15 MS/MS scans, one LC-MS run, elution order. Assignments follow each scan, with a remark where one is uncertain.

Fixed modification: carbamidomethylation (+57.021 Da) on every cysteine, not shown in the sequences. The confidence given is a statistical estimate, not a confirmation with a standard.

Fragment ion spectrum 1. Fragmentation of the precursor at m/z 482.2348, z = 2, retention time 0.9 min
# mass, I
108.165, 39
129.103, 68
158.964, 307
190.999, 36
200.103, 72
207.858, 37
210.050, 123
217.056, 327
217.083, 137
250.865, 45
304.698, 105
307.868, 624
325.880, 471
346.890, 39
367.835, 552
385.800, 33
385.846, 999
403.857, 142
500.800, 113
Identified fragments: none
Best match: no confident match

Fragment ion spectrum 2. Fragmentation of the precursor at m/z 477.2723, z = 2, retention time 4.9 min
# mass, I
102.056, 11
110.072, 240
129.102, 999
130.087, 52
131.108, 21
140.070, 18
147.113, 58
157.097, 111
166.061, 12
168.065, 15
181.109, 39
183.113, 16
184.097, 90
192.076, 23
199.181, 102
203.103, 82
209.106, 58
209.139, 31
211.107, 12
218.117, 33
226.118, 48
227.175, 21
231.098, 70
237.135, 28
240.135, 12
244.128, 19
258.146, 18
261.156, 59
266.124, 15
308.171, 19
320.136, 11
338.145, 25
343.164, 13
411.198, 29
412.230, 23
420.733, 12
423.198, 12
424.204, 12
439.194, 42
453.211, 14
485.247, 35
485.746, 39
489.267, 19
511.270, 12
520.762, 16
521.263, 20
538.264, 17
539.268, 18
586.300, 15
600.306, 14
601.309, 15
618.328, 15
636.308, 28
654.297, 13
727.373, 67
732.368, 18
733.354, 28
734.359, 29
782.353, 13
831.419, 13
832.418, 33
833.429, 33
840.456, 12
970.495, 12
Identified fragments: y1-H2O at 129.102, imm H at 110.072, a2 at 199.181, y5 at 727.373, y1 at 147.113, y1-NH3 at 130.087, y3 at 412.230, b2 at 227.175, y2-NH3 at 258.146, y6^2+ at 420.733, y6 at 840.456
Best match: LLSK[Succinyl]HQK, probability 0.40; or something unlisted, probability 0.60

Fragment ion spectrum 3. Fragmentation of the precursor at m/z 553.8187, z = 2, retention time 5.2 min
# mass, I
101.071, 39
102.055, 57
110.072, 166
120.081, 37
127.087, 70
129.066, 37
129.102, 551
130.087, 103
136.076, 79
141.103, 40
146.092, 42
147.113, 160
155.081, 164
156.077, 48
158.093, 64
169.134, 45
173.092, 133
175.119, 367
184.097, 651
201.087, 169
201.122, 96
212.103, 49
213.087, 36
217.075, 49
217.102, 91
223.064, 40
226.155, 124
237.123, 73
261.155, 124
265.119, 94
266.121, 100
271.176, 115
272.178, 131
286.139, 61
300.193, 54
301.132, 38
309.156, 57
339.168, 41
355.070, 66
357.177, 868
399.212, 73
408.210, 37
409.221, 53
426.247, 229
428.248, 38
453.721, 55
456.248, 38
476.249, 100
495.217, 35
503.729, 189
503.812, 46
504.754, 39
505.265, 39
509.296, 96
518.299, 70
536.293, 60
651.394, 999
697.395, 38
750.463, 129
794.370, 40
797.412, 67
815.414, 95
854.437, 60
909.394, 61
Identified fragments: y6 at 651.394, b3 at 357.177, y1 at 175.119, y4 at 426.247, y7 at 750.463, y9^2+ at 518.299, y1-NH3 at 158.093, y4-NH3 at 409.221, b3-H2O at 339.168, a2 at 101.071, a4 at 428.248, b4 at 456.248, b2 at 129.066
Best match: AGK[Succinyl]VPKPGPR, probability 0.85; or something unlisted, probability 0.15
Formula: C49H83N15O14 | Error: -1.4 ppm | Organism: Mus musculus

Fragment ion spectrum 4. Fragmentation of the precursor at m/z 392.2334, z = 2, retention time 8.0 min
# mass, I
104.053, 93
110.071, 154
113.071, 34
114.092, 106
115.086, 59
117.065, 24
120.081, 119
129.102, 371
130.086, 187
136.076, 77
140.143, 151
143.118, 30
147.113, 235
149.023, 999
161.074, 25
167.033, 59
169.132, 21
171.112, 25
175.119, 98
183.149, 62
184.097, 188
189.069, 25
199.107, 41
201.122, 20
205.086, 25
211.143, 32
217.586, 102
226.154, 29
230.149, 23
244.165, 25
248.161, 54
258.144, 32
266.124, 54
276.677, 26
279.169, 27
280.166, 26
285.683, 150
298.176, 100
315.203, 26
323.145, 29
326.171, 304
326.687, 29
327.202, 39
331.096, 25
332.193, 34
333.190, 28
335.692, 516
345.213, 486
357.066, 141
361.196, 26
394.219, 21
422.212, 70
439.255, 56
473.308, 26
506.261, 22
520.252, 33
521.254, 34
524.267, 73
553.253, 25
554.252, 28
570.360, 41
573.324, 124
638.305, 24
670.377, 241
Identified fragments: y3 at 345.213, y1-H2O at 129.102, b3 at 326.171, y1 at 147.113, y1-NH3 at 130.086, y5 at 573.324, a3 at 298.176, a2 at 183.149, b4 at 439.255, y2 at 248.161, y3-H2O at 327.202, b2 at 211.143, y2-H2O at 230.149
Best match: PIDLPTK, probability 0.80; or something unlisted, probability 0.20

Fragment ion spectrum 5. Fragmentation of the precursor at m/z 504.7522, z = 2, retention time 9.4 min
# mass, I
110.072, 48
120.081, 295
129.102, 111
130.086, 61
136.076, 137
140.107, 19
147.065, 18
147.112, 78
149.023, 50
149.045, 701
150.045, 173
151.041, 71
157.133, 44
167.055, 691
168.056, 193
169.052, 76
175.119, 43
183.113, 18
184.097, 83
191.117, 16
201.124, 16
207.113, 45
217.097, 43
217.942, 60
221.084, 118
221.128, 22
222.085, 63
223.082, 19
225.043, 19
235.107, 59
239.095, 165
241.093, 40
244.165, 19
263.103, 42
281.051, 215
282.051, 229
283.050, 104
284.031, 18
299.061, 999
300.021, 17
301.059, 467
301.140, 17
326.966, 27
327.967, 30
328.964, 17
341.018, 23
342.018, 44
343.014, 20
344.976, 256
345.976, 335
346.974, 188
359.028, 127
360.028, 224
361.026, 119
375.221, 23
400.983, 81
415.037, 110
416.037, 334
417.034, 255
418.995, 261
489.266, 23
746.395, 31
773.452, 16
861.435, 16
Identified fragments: imm F at 120.081, y1-H2O at 129.102, y1 at 147.112, y1-NH3 at 130.086, a2 at 235.107, b2 at 263.103, y6 at 746.395, y2 at 375.221, y3 at 489.266, y7 at 861.435
Best match: FDSGLNK[Succinyl]K, probability 0.70; or something unlisted, probability 0.30

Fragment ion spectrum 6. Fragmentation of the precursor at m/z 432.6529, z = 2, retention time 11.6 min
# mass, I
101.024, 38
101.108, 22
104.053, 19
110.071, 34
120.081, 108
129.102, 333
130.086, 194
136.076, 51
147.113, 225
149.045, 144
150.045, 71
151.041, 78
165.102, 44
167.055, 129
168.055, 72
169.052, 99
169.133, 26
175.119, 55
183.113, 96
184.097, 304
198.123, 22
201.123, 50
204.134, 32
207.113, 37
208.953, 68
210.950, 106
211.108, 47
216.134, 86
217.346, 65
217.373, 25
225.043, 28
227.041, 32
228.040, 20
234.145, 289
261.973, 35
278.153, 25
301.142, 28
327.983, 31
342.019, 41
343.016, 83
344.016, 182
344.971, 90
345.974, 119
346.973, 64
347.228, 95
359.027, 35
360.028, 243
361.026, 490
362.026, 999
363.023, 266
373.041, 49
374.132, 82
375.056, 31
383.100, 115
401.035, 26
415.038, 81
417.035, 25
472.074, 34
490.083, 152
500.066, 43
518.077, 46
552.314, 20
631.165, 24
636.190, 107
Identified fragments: none
Best match: unidentified

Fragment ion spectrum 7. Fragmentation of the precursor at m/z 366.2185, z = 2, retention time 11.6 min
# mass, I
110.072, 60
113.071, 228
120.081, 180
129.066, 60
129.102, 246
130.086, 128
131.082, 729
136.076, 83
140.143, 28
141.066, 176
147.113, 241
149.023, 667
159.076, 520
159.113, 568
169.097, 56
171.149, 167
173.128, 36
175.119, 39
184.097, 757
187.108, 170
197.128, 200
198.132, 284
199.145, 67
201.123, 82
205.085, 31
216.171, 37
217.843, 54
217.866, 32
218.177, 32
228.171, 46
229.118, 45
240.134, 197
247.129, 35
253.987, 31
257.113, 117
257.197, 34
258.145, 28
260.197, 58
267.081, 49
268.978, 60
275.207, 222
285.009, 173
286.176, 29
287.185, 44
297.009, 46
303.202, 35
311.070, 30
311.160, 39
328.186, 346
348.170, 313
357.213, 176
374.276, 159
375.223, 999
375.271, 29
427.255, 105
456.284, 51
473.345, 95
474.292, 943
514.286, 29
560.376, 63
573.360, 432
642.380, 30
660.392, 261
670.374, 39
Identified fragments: none
Best match: unassigned

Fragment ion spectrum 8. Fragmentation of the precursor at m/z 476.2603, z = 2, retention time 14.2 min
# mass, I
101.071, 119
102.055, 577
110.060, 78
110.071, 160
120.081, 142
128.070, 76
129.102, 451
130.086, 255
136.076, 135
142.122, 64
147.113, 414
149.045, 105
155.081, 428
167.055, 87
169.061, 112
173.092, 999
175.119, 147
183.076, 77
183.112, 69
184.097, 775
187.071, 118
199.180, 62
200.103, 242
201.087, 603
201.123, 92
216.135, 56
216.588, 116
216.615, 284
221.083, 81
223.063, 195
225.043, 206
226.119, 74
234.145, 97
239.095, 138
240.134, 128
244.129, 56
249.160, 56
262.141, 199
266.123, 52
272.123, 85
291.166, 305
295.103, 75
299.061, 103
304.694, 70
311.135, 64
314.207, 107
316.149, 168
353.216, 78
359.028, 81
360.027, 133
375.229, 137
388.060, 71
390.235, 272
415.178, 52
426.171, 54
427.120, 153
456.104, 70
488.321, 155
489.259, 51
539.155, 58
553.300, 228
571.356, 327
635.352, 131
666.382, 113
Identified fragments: a1 at 102.055, y1-H2O at 129.102, y1 at 147.113, y3 at 291.166, y4 at 390.235, y1-NH3 at 130.086, y5 at 553.300, imm Y at 136.076, b2 at 187.071, y6 at 666.382, b2-H2O at 169.061, y2 at 234.145, int VGS-H2O at 226.119, y2-H2O at 216.135, int VGS at 244.129
Best match: EGVLYVGSK, probability 0.98
Formula: C43H70N10O14 | Error: -1.3 ppm

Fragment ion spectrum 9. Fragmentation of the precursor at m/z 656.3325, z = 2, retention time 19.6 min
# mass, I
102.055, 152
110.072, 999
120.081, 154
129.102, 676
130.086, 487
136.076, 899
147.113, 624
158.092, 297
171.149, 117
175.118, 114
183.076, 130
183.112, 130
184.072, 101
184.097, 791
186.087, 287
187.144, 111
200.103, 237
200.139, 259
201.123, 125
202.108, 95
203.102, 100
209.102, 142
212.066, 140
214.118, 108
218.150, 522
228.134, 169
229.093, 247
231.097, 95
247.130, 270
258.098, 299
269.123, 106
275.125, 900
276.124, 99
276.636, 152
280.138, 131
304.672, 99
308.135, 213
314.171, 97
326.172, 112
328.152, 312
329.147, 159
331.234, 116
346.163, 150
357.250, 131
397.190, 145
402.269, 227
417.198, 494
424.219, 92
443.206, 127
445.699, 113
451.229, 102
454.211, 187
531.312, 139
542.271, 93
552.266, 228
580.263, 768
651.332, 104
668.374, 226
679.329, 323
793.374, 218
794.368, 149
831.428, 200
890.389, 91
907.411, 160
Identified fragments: none
Best match: unknown

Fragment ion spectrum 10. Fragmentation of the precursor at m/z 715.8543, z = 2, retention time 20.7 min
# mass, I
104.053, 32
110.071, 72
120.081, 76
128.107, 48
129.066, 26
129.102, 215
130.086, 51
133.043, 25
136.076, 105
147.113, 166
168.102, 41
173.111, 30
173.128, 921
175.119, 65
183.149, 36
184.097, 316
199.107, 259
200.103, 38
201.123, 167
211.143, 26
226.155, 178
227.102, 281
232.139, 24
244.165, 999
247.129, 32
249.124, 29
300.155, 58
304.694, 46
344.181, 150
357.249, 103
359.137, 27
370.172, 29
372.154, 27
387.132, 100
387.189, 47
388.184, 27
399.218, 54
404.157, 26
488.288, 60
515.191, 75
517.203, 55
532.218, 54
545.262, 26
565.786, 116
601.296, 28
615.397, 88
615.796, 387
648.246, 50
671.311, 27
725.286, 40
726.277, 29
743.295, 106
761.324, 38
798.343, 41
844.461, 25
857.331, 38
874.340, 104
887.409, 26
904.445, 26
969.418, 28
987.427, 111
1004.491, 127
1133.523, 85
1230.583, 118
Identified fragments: none
Best match: no peptide assigned

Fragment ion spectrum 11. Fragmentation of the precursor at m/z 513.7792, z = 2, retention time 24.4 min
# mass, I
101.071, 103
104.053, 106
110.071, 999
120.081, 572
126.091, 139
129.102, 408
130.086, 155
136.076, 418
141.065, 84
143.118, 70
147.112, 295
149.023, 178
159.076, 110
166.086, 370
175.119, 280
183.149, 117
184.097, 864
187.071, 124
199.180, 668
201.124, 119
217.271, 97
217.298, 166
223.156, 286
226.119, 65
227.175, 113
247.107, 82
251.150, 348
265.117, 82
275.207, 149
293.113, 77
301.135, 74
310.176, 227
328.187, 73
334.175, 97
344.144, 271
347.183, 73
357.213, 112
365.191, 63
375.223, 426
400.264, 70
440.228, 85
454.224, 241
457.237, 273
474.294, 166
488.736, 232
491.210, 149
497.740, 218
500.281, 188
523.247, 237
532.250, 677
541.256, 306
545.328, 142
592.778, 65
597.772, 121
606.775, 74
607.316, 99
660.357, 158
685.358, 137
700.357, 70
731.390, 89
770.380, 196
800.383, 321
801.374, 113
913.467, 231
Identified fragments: a2 at 199.180, imm F at 120.081, imm Y at 136.076, y1-H2O at 129.102, y5 at 800.383, y1 at 147.112, y6 at 913.467, y2 at 310.176, y1-NH3 at 130.086, int DK[Succinyl]F at 491.210, y4 at 685.358, b2 at 227.175, b5-NH3 at 700.357
Best match: ILDK[Succinyl]FYK, probability 0.95
Formula: C50H75N9O14 | Error: +0.5 ppm | Organism: Mus musculus

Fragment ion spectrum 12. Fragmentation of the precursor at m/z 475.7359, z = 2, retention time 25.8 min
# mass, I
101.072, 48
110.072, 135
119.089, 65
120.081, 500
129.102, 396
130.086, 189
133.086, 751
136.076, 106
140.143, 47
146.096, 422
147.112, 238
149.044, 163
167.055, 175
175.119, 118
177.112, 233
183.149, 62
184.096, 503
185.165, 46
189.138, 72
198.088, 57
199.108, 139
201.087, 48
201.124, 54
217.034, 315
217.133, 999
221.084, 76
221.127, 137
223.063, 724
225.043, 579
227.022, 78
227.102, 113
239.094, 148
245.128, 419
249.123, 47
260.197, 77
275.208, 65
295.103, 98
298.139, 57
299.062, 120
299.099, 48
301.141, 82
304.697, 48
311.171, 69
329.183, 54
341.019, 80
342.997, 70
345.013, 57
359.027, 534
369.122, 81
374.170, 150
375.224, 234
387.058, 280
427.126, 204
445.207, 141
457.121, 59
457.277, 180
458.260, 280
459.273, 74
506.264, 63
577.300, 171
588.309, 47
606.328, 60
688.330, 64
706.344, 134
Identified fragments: none
Best match: unknown

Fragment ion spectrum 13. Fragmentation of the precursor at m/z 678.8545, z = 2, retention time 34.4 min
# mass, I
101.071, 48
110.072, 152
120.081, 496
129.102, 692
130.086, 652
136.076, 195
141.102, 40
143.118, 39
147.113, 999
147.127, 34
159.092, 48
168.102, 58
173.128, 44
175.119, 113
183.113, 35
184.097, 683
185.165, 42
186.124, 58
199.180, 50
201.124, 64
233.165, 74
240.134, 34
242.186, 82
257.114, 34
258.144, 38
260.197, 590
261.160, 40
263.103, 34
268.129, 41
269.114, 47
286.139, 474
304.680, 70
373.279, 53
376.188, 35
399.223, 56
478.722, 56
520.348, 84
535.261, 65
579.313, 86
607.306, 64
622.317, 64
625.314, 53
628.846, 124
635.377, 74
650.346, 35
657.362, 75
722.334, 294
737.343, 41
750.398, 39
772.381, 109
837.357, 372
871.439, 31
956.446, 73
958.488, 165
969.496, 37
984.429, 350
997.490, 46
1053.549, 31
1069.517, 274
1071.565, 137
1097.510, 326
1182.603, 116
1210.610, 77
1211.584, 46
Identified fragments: none
Best match: unknown

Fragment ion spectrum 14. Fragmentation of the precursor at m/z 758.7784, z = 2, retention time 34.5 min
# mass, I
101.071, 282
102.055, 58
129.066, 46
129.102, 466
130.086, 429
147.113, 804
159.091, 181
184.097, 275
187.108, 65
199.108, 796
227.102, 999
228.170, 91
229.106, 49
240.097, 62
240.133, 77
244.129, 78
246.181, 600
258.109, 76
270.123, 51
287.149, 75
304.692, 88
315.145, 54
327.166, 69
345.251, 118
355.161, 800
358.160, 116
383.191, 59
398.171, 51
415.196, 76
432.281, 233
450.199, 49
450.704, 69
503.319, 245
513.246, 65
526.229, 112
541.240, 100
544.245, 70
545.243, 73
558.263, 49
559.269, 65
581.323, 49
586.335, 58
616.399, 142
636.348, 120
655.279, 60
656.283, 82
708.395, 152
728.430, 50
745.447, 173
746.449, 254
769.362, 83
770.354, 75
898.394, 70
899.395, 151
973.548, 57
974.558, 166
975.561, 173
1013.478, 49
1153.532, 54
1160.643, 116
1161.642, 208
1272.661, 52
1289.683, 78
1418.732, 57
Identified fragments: none
Best match: no reliable match

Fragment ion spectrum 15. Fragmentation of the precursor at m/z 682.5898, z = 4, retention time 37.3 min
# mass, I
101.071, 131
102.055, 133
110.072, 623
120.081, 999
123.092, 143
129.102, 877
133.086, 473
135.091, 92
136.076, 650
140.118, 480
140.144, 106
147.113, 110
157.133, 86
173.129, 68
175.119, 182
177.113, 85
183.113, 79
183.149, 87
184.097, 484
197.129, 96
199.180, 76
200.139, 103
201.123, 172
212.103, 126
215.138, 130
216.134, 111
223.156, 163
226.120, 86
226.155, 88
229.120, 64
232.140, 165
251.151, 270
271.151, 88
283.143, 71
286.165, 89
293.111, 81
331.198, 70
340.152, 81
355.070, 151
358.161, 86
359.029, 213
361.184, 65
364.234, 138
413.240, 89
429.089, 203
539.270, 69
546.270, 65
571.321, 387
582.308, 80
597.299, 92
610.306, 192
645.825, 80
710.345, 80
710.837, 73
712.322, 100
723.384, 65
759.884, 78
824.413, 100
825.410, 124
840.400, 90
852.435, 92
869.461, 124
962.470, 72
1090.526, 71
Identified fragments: none
Best match: no peptide assigned

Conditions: The sample material stems from Mus musculus. Conditions of this sample: strain: C57BL/6; material: brain tissue; treatment: sham (saline injection); time: 3 days after surgery; extract: succinyllysine-enriched peptides. Proteins were cut into peptides with trypsin. Spectra were acquired by HCD fragmentation; the instrument was Q Exactive HF.